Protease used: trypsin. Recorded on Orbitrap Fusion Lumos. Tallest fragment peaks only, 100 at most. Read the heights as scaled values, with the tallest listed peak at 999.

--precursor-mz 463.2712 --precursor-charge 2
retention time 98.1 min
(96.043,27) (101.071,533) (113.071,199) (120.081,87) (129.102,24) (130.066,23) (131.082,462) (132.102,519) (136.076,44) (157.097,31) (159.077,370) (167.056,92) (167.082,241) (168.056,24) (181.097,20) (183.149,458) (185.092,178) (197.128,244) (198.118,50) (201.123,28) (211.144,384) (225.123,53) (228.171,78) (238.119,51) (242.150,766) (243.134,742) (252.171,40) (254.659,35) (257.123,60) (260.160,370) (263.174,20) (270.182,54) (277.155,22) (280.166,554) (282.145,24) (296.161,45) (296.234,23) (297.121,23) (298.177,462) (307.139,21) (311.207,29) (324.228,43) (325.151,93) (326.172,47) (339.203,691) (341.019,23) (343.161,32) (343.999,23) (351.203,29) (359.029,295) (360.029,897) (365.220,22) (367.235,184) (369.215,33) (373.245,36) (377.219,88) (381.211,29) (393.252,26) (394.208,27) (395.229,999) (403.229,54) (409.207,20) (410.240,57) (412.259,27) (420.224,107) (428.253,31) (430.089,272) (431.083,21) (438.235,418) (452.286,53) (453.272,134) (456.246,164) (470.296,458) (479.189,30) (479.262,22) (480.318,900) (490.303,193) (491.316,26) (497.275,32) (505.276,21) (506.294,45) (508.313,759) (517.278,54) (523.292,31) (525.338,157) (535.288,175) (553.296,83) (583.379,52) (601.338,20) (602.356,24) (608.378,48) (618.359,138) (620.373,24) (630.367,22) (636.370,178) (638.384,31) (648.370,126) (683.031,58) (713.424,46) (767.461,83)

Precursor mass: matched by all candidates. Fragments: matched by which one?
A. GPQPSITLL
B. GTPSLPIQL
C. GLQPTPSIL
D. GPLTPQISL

B: GTPSLPIQL.

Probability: 99%
Labelled peaks: immonium Q = 101.071; a2 = 131.082; y1 = 132.102; b2 = 159.077; b3-H2O = 238.119; y2-H2O = 242.150; y2-NH3 = 243.134; y2 = 260.160; int. PSL-H2O = 280.166; int. PSL = 298.177; int. LPI = 324.228; b4-H2O = 325.151; int. PIQ = 339.203; b4 = 343.161; y3 = 373.245; int. PSLP = 395.229; a5 = 428.253; b5-H2O = 438.235; y4-H2O = 452.286; y4-NH3 = 453.272; b5 = 456.246; y4 = 470.296; int. PSLPI = 508.313; b6-H2O = 535.288; b6 = 553.296; y5 = 583.379; int. PSLPIQ = 636.370; b7-H2O = 648.370; y7 = 767.461